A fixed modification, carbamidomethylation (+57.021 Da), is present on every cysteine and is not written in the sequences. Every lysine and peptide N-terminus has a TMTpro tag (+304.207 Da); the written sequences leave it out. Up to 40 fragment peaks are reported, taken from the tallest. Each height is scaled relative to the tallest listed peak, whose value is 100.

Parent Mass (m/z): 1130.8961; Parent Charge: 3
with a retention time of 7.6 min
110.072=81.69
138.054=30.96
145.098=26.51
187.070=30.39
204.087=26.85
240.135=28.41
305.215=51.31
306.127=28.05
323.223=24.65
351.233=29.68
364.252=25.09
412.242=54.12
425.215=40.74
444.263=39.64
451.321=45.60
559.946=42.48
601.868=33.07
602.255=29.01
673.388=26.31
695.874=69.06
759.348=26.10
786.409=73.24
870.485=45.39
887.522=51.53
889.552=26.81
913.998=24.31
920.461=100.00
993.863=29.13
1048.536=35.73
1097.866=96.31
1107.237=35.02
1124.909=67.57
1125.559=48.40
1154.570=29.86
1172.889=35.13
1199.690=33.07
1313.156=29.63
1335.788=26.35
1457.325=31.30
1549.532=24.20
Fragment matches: [(451.321, "y1 +K"), (351.233, "y3++ +HI"), (887.522, "y5 +GE"), (444.263, "y5++"), (920.461, "b6"), (1048.536, "b7 +Q"), (870.485, "y5-NH3"), (1124.909, "p-H2O+++"), (240.135, "internal-PAA"), (110.072, "immonium H"), (305.215, "whole tag")]
Putative peptide: DSDQVAQSDGEESPAAEEQLLGEHIK - uncertain
Neutral mass: 3389.666 Da

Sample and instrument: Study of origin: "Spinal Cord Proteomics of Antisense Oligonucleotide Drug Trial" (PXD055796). This one is from Homo sapiens. Recorded for this sample: run type: fraction series; material: spinal cord tissue; extract: high-pH reversed-phase peptide fraction; fraction: 28. Proteins were digested with trypsin. The instrument in this experiment was Orbitrap Astral; ions were fragmented by HCD.